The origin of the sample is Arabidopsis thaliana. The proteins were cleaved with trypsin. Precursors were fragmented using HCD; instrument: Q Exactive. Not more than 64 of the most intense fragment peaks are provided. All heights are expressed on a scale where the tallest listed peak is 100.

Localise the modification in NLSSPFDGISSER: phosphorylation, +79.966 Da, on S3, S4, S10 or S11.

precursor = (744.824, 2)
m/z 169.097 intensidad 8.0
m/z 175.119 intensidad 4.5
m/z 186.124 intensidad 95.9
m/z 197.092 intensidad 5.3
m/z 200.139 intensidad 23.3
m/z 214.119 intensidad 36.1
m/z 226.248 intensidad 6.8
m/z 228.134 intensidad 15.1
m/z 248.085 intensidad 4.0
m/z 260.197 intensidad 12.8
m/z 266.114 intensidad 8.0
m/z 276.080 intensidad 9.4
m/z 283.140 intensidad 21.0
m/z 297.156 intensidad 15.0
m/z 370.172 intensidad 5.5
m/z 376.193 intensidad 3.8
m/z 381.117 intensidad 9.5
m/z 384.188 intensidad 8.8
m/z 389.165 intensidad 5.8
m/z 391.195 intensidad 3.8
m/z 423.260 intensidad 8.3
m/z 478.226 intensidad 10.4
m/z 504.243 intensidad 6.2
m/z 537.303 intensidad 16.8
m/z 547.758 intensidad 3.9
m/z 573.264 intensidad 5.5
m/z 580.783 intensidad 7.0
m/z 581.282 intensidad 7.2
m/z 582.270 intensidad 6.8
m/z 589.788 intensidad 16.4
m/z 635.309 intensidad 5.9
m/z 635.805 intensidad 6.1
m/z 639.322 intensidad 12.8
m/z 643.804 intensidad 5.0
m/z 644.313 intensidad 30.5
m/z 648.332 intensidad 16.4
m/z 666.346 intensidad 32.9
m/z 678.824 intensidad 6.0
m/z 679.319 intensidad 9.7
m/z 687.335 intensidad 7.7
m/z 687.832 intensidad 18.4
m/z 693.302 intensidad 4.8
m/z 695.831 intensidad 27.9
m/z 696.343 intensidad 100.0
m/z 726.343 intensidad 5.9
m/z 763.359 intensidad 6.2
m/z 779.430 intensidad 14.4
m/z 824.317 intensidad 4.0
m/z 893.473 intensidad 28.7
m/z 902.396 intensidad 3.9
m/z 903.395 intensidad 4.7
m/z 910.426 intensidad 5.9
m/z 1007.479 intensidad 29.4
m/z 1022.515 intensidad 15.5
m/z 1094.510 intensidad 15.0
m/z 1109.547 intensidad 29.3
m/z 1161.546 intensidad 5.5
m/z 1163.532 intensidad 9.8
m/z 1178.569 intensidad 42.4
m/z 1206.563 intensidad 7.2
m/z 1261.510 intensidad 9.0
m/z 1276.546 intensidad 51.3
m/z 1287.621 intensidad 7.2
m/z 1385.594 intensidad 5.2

S3 bears the modification, and the peptide is NLS(ph)SPFDGISSER. What is seen for y10++ at 547.758 and y10 at 1094.510 fits S3 and does not fit S4. S3 fits y6 at 648.332, y9 at 1007.479 and y10 at 1094.510; the alternative, S10, fails to. When tested against y6 at 648.332, y9 at 1007.479 and y10 at 1094.510, the placement at S3 holds and the placement at S11 does not.

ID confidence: 99%
Assignments: y1 = 175.119, a2 = 200.139, b2 = 228.134, b3-H3PO4 = 297.156, b4-H3PO4 = 384.188, y3 = 391.195, y4 = 478.226, y9++ = 504.243, y10++ = 547.758, y11-H3PO4++ = 582.270, y6 = 648.332, prec-H3PO4++ = 695.831, y7 = 763.359, y8 = 910.426, y9 = 1007.479, y10 = 1094.510, y11-H3PO4 = 1163.532, y11 = 1261.510